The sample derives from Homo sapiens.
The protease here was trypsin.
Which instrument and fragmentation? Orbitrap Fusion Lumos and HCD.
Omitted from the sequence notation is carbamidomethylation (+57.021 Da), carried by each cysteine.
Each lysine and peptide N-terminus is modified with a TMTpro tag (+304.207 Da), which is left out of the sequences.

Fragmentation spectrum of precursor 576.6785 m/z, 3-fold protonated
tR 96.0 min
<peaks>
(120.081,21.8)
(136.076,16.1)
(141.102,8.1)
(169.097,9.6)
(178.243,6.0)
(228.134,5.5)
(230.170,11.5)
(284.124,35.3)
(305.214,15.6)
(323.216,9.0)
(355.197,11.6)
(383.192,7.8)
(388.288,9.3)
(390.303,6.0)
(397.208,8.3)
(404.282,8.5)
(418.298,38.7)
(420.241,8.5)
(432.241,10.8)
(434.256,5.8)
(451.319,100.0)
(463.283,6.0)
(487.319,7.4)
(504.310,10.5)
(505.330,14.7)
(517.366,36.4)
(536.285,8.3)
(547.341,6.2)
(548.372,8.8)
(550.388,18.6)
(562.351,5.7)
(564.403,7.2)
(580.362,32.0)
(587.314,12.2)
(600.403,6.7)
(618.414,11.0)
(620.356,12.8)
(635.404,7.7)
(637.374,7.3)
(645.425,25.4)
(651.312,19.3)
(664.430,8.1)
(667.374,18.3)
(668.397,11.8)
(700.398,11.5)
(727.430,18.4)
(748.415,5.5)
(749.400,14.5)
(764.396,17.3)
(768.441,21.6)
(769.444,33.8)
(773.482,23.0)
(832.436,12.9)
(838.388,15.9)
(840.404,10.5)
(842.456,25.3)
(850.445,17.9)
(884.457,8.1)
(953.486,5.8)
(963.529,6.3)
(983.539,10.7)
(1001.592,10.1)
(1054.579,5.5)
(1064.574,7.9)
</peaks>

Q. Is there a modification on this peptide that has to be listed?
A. No, none.

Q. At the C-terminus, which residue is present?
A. K, that is, lysine.

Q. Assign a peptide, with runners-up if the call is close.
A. IVQQLDFEK [firm]

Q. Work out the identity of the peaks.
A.
immonium F: 120.081
cleaved tag: 305.214
a1: 390.303
b1: 418.298
y1: 451.319
b2: 517.366
y2-H2O: 562.351
y2: 580.362
b3: 645.425
y3: 727.430
b4: 773.482
y4: 842.456
b6: 1001.592

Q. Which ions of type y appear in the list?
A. y1, y2, y3 and y4.

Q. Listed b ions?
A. b1, b2, b3, b4 and b6.

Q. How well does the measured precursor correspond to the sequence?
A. The computed m/z is 576.6778; the error is therefore +1.3 ppm.

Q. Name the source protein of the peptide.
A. Protocadherin Fat 1 (FAT1, Q14517), residues 985 to 993.